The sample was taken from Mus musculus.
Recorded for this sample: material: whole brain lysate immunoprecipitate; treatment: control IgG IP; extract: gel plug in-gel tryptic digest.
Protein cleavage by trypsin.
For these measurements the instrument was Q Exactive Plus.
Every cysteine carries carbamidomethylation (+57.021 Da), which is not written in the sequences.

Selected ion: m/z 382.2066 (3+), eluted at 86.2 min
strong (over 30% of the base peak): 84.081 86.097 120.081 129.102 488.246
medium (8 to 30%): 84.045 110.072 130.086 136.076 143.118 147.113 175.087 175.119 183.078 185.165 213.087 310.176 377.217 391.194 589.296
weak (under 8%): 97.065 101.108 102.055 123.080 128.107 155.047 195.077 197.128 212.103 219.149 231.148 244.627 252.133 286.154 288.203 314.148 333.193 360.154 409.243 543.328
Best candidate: KTFPDFVYK (confidence 99%)
PTMs: none | Intensity explained: 45% | Backbone bonds with an ion: 5 of 8 | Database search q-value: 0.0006 | Precursor neutral mass: 1143.598 Da | Stretches of unproven order: K1-F3, P4-D5
Peak annotations: F immonium at 120.081, K-NH3 immonium at 84.081, y1-H2O at 129.102, Y immonium at 136.076, y2 at 310.176, y1 at 147.113, y1-NH3 at 130.086, b3 at 377.217, b5 at 589.296, y3 at 409.243, FPD internal at 360.154, a1 at 101.108